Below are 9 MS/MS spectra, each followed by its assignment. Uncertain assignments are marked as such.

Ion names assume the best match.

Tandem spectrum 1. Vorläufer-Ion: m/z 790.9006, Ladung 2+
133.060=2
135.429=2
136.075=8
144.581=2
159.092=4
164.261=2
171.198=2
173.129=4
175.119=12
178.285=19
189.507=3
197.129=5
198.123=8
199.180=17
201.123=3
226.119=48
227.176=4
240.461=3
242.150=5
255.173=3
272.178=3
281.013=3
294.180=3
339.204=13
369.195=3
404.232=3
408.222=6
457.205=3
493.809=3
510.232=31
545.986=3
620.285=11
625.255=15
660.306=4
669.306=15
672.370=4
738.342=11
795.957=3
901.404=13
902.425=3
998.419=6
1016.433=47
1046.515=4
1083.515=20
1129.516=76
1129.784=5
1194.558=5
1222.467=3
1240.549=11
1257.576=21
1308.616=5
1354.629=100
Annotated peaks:
y1: 175.12
y4: 510.23
y5: 625.26
y6: 738.34
y7: 901.40
y8: 1016.43
y9: 1129.52
y10: 1257.58
y11: 1354.63
b2: 227.18
y8-H2O: 998.42
y10-NH3: 1240.55
y10-H2O++: 620.29
y11-NH3++: 669.31
a2: 199.18
internal-PQ-CO: 198.12
internal-PQ: 226.12
internal-QL: 242.15
internal-LPQ: 339.20
imm Y: 136.08
Peptide: LLPQLS(fo)YLDGYDR 0.90
Calculated monoisotopic mass: 1579.7882 Da | Intensity explained: 77% | Bond coverage: 9 of 12

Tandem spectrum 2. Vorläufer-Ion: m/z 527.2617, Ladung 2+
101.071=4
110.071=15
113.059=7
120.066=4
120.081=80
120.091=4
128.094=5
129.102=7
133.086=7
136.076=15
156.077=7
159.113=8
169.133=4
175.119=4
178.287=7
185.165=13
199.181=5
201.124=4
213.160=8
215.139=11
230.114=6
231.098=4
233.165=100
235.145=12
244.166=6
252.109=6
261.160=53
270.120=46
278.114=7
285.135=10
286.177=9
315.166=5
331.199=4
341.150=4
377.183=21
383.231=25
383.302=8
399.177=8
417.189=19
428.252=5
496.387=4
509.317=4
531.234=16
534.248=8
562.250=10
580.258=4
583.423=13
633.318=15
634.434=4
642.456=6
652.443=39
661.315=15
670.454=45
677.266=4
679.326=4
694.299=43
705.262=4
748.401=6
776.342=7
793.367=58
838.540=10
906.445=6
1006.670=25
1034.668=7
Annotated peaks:
y2: 270.12
y3: 417.19
y4: 531.23
y5: 694.30
y6: 793.37
y7: 906.45
b2: 261.16
y2-H2O: 252.11
y3-H2O: 399.18
y5-NH3: 677.27
y6-NH3: 776.34
a2: 233.17
internal-LV-CO: 185.17
internal-LV: 213.16
internal-YN: 278.11
internal-FH: 285.14
internal-VYN: 377.18
imm H: 110.07
imm F: 120.08
imm Y: 136.08
Peptide: FLVYNFHN 0.99
Calculated monoisotopic mass: 1052.5080 Da | Intensity explained: 57% | Bond coverage: 6 of 7

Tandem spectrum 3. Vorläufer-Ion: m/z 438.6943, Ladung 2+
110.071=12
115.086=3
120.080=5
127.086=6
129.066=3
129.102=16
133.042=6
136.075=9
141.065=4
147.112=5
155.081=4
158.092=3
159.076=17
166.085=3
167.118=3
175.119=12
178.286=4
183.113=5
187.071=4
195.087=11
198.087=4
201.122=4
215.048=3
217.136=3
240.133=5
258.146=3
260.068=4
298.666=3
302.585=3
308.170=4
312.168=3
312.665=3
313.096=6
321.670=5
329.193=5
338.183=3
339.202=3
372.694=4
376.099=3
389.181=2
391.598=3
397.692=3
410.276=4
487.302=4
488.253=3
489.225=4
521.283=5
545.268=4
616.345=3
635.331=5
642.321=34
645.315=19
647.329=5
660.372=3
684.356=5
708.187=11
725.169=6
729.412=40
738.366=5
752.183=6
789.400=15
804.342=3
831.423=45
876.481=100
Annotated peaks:
y1: 175.12
y3: 329.19
y4: 489.23
y6: 645.32
y1-NH3: 158.09
y3-NH3: 312.17
imm C(cam): 133.04
Peptide: AC(cam)GVC(cam)PGR 0.70

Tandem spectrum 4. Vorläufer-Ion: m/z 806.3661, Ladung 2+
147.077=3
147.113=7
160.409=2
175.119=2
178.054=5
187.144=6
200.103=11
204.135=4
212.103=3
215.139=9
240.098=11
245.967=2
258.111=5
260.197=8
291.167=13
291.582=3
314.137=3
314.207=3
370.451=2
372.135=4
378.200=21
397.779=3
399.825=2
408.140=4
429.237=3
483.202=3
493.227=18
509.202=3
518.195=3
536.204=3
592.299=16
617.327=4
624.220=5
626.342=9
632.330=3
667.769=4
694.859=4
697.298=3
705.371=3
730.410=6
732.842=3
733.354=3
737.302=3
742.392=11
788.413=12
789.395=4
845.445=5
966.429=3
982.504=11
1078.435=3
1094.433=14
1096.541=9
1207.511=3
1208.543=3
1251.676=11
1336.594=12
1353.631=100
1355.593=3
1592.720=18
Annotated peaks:
y1: 147.11
y2: 260.20
y5: 617.33
y6: 730.41
y7: 845.45
y8: 982.50
y9: 1096.54
y11: 1353.63
b2: 258.11
y11-NH3: 1336.59
y12-NH3++: 732.84
b2-H2O: 240.10
b11-NH3++: 667.77
internal-PC(cam)N: 372.14
internal-PC(cam)NHD: 624.22
internal-PC(cam)NHDI: 737.30
Peptide: EQPC(cam)NHDINNELK at M+1 0.99
Calculated monoisotopic mass: 1609.7155 Da | Intensity explained: 43% | Bond coverage: 8 of 12

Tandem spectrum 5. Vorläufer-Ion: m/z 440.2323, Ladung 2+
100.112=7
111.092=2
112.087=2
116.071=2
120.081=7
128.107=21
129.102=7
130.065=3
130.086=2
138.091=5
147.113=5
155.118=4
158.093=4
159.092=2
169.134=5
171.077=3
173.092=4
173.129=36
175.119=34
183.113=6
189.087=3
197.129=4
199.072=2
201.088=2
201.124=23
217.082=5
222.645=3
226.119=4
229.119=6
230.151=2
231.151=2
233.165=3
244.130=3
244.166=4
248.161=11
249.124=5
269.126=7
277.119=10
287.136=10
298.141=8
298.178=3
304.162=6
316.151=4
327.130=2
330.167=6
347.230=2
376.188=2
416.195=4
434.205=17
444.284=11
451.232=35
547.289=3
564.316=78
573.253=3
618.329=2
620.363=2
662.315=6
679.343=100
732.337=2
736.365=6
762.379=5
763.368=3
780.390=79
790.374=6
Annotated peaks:
y1: 175.12
y2: 304.16
y3: 451.23
y4: 564.32
y5: 679.34
y6: 780.39
b2: 201.12
b3: 316.15
y1-NH3: 158.09
y2-NH3: 287.14
y3-NH3: 434.21
y4-NH3: 547.29
y5-NH3: 662.32
y6-H2O: 762.38
y6-NH3: 763.37
b2-H2O: 183.11
b3-H2O: 298.14
a2: 173.13
internal-TD-CO: 189.09
internal-TD-H2O: 199.07
internal-TD: 217.08
internal-DI: 229.12
internal-FE-CO: 249.12
internal-FE: 277.12
internal-TDI: 330.17
internal-DIF: 376.19
imm R-NH3: 112.09
imm F: 120.08
Peptide: VTDIFER 0.99
Calculated monoisotopic mass: 878.4498 Da | Intensity explained: 76% | Bond coverage: 6 of 6

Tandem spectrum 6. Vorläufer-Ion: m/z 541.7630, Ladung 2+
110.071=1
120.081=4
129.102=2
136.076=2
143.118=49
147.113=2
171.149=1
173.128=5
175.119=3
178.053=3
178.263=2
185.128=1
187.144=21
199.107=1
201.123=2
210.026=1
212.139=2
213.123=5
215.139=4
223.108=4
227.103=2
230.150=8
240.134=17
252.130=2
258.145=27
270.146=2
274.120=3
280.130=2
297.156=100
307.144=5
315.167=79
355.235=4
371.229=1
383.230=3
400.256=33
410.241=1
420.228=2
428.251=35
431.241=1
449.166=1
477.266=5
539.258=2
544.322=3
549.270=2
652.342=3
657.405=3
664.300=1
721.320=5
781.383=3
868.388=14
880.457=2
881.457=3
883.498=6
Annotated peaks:
y1: 147.11
y2: 307.14
y3: 420.23
y4: 549.27
y5: 664.30
y6: 721.32
y7: 868.39
b2: 215.14
y1-H2O: 129.10
a2: 187.14
imm F: 120.08
Peptide: TLFGDELC(cam)K 0.90
Calculated monoisotopic mass: 1081.5114 Da | Intensity explained: 13% | Bond coverage: 7 of 8

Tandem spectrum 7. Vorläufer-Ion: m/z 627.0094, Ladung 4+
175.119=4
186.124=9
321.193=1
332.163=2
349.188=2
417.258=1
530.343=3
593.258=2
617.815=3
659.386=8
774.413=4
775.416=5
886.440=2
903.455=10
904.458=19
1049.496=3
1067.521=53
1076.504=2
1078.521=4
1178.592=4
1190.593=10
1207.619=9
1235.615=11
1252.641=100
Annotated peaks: no assignments
Peptide: no peptide assigned

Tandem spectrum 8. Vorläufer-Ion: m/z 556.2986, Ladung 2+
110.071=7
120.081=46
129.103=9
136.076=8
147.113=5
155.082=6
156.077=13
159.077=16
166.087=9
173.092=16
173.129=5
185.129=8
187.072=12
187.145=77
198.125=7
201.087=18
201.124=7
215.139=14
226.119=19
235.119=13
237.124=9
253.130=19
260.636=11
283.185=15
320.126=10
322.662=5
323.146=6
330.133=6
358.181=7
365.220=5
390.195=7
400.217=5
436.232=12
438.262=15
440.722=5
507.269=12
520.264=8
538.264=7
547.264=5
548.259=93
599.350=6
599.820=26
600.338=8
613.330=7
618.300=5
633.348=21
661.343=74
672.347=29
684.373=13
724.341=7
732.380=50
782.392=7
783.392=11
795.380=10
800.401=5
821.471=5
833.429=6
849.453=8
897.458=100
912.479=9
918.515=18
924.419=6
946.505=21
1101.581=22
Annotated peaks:
y1: 166.09
y2: 237.12
y7: 672.35
y8: 800.40
y9: 897.46
b2: 215.14
b10: 946.51
y9-NH3++: 440.72
a2: 187.15
a10: 918.52
internal-GAGH: 323.15
internal-PQGAGH: 548.26
imm H: 110.07
imm F: 120.08
Peptide: TLPQGAGHLAF 0.99
Calculated monoisotopic mass: 1110.5822 Da | Intensity explained: 42% | Bond coverage: 5 of 10

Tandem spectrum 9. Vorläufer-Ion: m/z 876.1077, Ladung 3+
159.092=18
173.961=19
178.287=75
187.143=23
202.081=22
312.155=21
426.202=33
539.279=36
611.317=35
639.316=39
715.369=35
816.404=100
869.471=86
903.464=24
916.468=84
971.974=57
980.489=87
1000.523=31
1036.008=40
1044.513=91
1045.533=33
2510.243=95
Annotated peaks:
y13++: 715.37
y15++: 816.40
y17++: 916.47
y18++: 980.49
y19++: 1036.01
y18-NH3++: 971.97
b3-NH3: 312.16
b4-NH3: 426.20
b5-NH3: 539.28
internal-SN: 202.08
Peptide: QISNLQ(-nh3)QSISDAEQRGENALKDAK 0.15; or QISNLQQ(-nh3)SISDAEQRGENALKDAK 0.15; or QISN(-nh3)LQQSISDAEQRGENALKDAK 0.10
The site of the modification is ambiguous.

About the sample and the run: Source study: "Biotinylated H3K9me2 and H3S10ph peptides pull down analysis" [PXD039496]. Organism of origin: Mus musculus. The digest was prepared with trypsin. Instrument = Orbitrap Fusion Lumos. Note that fragments of known charge are reported as if singly charged.